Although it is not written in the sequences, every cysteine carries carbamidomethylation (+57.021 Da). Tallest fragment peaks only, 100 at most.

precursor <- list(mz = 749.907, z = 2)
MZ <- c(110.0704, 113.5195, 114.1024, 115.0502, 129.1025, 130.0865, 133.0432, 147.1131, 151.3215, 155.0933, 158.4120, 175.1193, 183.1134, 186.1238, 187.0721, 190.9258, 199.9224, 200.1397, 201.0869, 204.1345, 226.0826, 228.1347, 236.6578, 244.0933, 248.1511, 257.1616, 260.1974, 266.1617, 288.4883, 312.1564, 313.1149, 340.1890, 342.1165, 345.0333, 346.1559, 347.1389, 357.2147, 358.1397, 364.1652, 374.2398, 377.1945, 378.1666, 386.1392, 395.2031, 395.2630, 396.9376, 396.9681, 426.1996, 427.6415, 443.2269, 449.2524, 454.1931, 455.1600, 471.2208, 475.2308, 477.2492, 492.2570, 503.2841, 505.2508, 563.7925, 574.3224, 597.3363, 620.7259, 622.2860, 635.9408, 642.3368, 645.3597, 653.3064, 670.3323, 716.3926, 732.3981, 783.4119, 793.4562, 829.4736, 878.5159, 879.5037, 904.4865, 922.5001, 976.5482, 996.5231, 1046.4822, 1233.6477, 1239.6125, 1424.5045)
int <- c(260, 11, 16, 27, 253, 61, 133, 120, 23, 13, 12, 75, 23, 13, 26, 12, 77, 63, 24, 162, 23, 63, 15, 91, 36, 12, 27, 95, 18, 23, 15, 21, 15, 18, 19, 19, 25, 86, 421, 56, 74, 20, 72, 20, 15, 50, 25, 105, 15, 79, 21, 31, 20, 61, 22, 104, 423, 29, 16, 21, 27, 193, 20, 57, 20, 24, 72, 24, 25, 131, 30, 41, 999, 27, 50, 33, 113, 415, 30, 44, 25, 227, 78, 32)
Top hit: HKEQFIAAAENIK 99%
Formula: C67H107N19O20
Explained intensity: 28%
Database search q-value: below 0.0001
Protein: Flagellar assembly protein FliH (fliH, A0A0B7GVY6)
Location: 241-253
Measured neutral mass: 1497.799 Da
Order taken from the database: H1-K2
Labelled peaks:
110.0704 → immonium H
129.1025 → y1-18
130.0865 → y1-17
147.1131 → y1
248.1511 → b2-18
260.1974 → y2
266.1617 → b2
357.2147 → y3-17
374.2398 → y3
377.1945 → b3-18
395.2031 → b3
503.2841 → y4
505.2508 → b4-18
574.3224 → y5
642.3368 → a5
645.3597 → y6
653.3064 → b5-17
670.3323 → b5
716.3926 → y7
783.4119 → b6
829.4736 → y8
976.5482 → y9
996.5231 → b9
1233.6477 → y11
1239.6125 → b11

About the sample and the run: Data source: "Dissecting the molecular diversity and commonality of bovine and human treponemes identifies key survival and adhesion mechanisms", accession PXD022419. Conditions of this sample: organism: Treponema phagedenis; material: cell pellet. The protein sample was treated with trypsin for digestion. Tandem mass spectra were obtained on Q Exactive.